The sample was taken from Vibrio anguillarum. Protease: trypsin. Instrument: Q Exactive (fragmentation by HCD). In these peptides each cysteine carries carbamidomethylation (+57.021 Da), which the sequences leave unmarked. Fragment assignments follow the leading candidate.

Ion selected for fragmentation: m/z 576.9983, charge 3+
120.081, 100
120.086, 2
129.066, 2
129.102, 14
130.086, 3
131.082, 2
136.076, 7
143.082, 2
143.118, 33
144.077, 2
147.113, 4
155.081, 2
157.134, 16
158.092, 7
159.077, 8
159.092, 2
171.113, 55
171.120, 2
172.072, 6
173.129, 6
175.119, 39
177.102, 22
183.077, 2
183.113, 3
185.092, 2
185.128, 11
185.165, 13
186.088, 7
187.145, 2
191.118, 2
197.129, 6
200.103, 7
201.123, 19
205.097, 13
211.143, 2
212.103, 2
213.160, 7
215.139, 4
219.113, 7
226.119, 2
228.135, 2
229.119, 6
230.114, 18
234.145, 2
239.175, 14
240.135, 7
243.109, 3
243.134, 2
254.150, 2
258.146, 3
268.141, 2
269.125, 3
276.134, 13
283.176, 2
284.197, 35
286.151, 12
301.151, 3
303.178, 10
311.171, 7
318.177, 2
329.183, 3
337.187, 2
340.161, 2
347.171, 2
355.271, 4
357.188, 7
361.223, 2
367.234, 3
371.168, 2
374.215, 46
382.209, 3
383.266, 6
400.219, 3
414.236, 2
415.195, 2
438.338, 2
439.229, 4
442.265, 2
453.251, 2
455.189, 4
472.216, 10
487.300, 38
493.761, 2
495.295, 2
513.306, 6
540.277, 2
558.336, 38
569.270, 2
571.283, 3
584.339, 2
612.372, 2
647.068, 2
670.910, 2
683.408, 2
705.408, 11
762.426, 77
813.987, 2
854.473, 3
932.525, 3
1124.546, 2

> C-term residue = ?
R = arginine.

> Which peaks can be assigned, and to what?
175.119: y1, 303.178: y2, 374.215: y3, 487.300: y4, 558.336: y5, 705.408: y6, 762.426: y7, 932.525: y9, 171.113: b2, 284.197: b3, 383.266: b4, 612.372: b7, 683.408: b8, 854.473: b10, 158.092: y1-NH3, 286.151: y2-NH3, 357.188: y3-NH3, 143.118: a2, 355.271: a4, 129.066: int. GA, 131.082: int. TG-CO, 143.082: int. AA, 144.077: int. NG-CO, 157.134: int. AL-CO, 159.077: int. TG, 172.072: int. NG, 173.129: int. VT-CO, 177.102: int. GF-CO, 183.113: int. VT-H2O, 185.128: int. AL, 185.165: int. LV-CO, 186.088: int. AN, 191.118: int. FA-CO, 200.103: int. AQ, 201.123: int. VT, 205.097: int. GF, 212.103: int. TGA-H2O, 213.160: int. LV, 219.113: int. FA, 228.135: int. GIG, 230.114: int. TGA, 240.135: int. VTG-H2O, 243.109: int. ANG, 258.146: int. VTG, 276.134: int. GFA, 301.151: int. TGAA, 329.183: int. VTGA, 120.081: Imm-F

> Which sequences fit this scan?
VALVTGAANGIGFAIAQR
Certainty: 0.99

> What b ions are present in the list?
b2, b3, b4, b7, b8 and b10.

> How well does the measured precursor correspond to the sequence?
theoretical_mz=576.9967; error=+2.8 ppm.